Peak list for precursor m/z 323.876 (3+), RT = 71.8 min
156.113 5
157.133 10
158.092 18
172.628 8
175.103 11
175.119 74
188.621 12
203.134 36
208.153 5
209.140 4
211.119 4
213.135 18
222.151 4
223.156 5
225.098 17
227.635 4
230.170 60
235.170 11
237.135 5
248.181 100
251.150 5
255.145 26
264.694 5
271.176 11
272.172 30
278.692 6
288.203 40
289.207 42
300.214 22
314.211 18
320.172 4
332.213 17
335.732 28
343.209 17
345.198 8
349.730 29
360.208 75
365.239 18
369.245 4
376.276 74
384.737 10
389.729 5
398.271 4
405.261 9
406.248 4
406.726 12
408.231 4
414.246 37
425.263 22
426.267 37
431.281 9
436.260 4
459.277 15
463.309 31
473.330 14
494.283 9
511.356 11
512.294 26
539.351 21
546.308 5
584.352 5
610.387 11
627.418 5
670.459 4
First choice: (+229.16)-RGLAAPR
How sure: 99%
Modifications: a TMT 6/10/11-plex tag on the N-terminus; Theoretical neutral mass: 968.6082 Da; Matched intensity: 33%; Cleavages seen: 6 of 6; Protein match: Trinucleotide repeat-containing gene 18 protein (TNRC18, O15417); Residues: 1780-1786; Taxon: Homo sapiens; Neutral mass: 968.606 Da
Peak identities:
mz,ion
158.09,y1-NH3
175.12,y1
222.15,b2++
230.17,tag ion
255.15,y2-NH3
272.17,y2
278.69,b3++
314.21,b4++
343.21,y3
349.73,b5++
414.25,y4
426.27,b2-NH3
539.35,b3-NH3
584.35,y6
610.39,b4-NH3
627.42,b4

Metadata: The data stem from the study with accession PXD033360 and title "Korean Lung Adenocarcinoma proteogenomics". The sample was obtained from Homo sapiens. Conditions of this sample: material: lung tissue; clinical group: never-smoker lung adenocarcinoma without EGFR or ALK alteration; extract: tryptic peptides, high-pH reversed-phase fraction, global proteome; fraction: 21. Protein cleavage by trypsin. MS2 spectra: HCD, acquired on Q Exactive.